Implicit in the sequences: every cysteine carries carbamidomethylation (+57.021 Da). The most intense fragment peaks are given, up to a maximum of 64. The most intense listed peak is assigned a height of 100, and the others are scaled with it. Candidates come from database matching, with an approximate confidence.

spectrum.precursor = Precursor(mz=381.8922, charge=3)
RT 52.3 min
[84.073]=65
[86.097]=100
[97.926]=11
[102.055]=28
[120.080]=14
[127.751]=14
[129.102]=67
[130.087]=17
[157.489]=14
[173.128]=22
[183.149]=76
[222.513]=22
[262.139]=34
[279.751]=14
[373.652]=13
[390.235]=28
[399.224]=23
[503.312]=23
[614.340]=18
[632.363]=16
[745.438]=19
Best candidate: PITSLEIKDK
Confidence: confident, 99%
Could also be: n/a
Theoretical neutral mass: 1142.6547 Da | Precursor mass error: +0.1 ppm | Backbone bonds with an ion: 5 of 9 | Protein: Cell division protein DivIVA (divIVA, Q8CWP9) | Protein's organism: Streptococcus pneumoniae | Measured neutral mass: 1142.655 Da | Order not fixed by the main ion series: P1-S4, D9-K10
Interpreted peaks:
m/z 262.139: y2
m/z 390.235: y3
m/z 503.312: y4
m/z 632.363: y5
m/z 745.438: y6
m/z 399.224: b4
m/z 129.102: y1-H2O
m/z 130.087: y1-NH3
m/z 614.340: y5-H2O
m/z 183.149: a2
m/z 86.097: immonium L/I
m/z 102.055: immonium E

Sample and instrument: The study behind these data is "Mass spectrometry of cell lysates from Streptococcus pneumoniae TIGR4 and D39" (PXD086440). The study's record names Streptococcus pneumoniae TIGR4 and Streptococcus pneumoniae D39. The sample: strain: TIGR4; genotype: wild type; material: cell lysate; extract: size-exclusion fractions 4-5, >10 kDa, SDS-PAGE band. Proteolytic enzyme: trypsin. The instrument was Q Exactive HF.